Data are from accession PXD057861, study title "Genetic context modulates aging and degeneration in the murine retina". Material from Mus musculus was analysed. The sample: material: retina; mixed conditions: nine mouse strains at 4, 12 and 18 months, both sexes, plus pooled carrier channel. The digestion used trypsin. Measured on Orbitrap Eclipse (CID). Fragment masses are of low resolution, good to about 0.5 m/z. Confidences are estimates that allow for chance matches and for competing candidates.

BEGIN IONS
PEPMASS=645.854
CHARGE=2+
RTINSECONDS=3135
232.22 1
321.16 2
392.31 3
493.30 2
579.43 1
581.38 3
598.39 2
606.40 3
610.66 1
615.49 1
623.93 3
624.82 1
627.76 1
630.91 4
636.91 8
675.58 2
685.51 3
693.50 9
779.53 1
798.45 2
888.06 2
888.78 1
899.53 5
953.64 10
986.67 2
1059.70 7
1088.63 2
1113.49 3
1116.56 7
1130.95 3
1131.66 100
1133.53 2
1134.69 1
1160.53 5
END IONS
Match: [+304.2071]-STISPYYR (confidence 0.99)
Modifications: a TMTpro tag on the N-terminus
Monoisotopic mass: 1289.6940 Da
Share of listed intensity explained: 28%
Backbone bonds with an ion: 6 of 7
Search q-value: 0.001
Source protein: Alpha-crystallin A chain (Cryaa, P24622)
Location: 42-49
Termini: one end was not made by the enzyme
Order not fixed by the main ion series: P5-Y6
Interpreted peaks: 598.39 y4, 685.51 y5, 899.53 y7, 392.31 b1, 493.30 b2, 606.40 b3, 693.50 b4, 953.64 b6, 1116.56 b7, 581.38 y4-NH3, 675.58 b4-H2O, 636.91 precursor-H2O++